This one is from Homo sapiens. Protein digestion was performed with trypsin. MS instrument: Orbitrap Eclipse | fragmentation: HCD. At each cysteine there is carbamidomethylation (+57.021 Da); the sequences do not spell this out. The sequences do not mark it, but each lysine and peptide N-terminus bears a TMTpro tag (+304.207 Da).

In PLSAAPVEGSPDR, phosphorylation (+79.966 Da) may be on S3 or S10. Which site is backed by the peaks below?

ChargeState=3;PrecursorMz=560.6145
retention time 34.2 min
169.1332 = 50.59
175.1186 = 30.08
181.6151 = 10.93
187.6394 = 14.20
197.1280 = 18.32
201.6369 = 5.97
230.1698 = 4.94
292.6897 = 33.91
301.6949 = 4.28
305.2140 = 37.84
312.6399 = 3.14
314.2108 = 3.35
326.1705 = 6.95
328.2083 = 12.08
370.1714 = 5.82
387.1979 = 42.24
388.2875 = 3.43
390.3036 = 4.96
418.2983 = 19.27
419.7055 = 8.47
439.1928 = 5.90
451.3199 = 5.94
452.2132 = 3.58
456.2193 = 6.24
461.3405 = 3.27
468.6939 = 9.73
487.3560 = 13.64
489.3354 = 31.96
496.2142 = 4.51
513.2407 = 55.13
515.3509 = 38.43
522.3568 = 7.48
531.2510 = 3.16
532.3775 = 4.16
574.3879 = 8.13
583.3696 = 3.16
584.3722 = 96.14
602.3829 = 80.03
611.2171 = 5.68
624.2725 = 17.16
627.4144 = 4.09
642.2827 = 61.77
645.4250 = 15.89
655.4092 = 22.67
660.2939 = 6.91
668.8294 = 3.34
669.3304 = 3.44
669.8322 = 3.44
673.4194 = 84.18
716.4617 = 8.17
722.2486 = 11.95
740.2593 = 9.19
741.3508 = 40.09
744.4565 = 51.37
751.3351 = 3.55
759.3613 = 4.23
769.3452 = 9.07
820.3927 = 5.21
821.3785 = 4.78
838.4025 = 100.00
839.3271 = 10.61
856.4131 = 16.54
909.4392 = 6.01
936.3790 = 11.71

The location is S10: PLSAAPVEGS[Phospho]PDR. The site that agrees with b3 at 602.3829, b4 at 673.4194 and b5 at 744.4565 is S10 and not S3.

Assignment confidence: 0.98
Fragment ions:
- 838.4025: y8-H3PO4
- 584.3722: b3-H2O
- 673.4194: b4
- 602.3829: b3
- 642.2827: y6-H3PO4
- 513.2407: y5-H3PO4
- 744.4565: b5
- 169.1332: internal PV-CO
- 387.1979: y3
- 741.3508: y7-H3PO4
- 515.3509: b2
- 305.2140: intact tag
- 175.1186: y1
- 655.4092: b4-H2O
- 197.1280: internal PV
- 645.4250: a4
- 487.3560: a2
- 722.2486: y6-H2O
- 936.3790: y8
- 839.3271: y7
- 468.6939: y8++
- 740.2593: y6
- 419.7055: y8-H3PO4++
- 716.4617: a5
- 574.3879: a3
- 326.1705: internal PVE
- 456.2193: y4-H3PO4
- 909.4392: y9-H3PO4
- 370.1714: y3-NH3
- 611.2171: y5